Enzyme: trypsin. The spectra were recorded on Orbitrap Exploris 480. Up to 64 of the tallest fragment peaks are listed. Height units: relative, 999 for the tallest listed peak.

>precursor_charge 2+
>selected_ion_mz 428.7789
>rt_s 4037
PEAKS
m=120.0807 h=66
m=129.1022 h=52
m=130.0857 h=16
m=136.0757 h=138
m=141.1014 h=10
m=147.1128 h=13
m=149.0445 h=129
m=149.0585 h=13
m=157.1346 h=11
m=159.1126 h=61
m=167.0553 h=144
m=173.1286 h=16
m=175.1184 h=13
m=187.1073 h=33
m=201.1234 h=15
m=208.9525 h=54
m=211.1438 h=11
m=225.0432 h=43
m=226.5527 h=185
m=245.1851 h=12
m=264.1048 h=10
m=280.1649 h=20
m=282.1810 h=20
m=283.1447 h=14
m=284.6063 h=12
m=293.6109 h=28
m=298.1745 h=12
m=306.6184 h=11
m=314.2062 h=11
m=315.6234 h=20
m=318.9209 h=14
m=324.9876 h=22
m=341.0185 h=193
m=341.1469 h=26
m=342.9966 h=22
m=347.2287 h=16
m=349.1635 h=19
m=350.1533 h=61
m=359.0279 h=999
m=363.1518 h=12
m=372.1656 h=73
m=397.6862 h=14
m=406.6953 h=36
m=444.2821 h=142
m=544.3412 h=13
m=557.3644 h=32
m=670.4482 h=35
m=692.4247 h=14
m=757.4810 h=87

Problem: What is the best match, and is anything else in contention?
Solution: VSLLPSLK
Certainty: 0.99

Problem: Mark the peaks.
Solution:
- 129.10: y1-H2O
- 130.09: y1-NH3
- 147.11: y1
- 159.11: a2
- 187.11: b2
- 282.18: b3-H2O
- 347.23: y3
- 444.28: y4
- 557.36: y5
- 670.45: y6
- 757.48: y7

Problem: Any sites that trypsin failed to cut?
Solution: Missed sites: 0.

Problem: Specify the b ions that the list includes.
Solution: b2.

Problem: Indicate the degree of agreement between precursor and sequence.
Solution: The calculated m/z equals 428.7788; accordingly, the error equals +0.3 ppm.

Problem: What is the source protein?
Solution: HAD family phosphatase (CBS1_08855, A0ABX5QUK2), residues 97 to 104.